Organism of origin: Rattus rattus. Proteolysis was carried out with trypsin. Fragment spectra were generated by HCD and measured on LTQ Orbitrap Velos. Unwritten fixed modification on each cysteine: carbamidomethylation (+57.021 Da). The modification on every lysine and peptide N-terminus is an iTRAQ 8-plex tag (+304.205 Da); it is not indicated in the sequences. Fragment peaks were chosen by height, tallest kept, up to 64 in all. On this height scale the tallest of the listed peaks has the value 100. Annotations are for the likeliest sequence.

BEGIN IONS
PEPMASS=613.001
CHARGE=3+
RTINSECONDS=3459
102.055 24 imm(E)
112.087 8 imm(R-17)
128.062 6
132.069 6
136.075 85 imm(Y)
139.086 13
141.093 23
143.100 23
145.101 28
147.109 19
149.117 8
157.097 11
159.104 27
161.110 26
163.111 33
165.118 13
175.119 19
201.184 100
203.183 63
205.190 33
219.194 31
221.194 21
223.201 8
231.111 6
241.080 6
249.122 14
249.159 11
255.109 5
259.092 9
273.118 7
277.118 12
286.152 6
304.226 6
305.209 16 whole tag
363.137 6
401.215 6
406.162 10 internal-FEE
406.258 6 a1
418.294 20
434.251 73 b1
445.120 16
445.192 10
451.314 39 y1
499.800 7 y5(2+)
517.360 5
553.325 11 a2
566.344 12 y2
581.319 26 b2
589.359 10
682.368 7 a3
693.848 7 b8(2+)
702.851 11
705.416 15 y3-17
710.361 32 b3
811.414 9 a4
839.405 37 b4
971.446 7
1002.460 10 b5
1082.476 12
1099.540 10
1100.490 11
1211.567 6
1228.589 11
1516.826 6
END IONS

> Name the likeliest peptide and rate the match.
EFEEYIRDK
Estimated confidence: firm, 99%